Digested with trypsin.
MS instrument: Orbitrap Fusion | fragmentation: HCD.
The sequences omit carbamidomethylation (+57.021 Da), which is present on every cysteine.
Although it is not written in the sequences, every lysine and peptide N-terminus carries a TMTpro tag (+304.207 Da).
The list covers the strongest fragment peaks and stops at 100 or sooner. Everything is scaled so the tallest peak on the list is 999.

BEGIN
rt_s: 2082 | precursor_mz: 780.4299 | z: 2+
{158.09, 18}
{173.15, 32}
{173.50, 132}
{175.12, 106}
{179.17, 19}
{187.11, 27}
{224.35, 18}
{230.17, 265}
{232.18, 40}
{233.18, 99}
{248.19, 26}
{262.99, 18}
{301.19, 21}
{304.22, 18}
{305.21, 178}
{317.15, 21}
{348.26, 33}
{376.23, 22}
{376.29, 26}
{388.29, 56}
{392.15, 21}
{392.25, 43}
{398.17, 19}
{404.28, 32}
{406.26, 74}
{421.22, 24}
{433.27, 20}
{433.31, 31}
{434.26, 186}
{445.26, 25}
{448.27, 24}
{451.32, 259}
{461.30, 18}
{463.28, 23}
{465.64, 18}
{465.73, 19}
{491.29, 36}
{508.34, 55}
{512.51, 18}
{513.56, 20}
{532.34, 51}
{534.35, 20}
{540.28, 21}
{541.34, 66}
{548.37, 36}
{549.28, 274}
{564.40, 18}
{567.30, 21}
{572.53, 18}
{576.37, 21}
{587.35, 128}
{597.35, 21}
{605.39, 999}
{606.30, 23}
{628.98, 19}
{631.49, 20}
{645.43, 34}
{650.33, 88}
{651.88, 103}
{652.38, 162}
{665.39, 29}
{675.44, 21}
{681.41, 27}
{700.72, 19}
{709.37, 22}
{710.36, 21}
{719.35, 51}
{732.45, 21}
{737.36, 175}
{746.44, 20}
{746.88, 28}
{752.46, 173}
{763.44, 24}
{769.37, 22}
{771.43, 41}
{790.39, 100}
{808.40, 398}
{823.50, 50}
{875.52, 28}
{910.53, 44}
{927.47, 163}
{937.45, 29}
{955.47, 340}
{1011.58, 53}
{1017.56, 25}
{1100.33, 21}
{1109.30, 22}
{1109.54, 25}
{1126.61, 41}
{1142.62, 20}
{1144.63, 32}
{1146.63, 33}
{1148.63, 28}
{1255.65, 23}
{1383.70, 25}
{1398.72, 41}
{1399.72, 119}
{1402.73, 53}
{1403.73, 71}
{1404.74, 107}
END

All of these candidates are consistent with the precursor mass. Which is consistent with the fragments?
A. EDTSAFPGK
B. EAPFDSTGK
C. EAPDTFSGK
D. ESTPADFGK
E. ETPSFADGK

Option A: EDTSAFPGK.

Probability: 0.99
Peak identities:
- y1, 451.32
- y2, 508.34
- y3, 605.39
- y4, 752.46
- y5, 823.50
- y6, 910.53
- y7, 1011.58
- y8, 1126.61
- b1, 434.26
- b2, 549.28
- b3, 650.33
- b4, 737.36
- b5, 808.40
- b6, 955.47
- b8, 1109.54
- y1-H2O, 433.31
- b4-H2O, 719.35
- b5-H2O, 790.39
- b6-H2O, 937.45
- a1, 406.26
- a4, 709.37
- a6, 927.47
- precursor-H2O++, 771.43
- intact tag, 305.21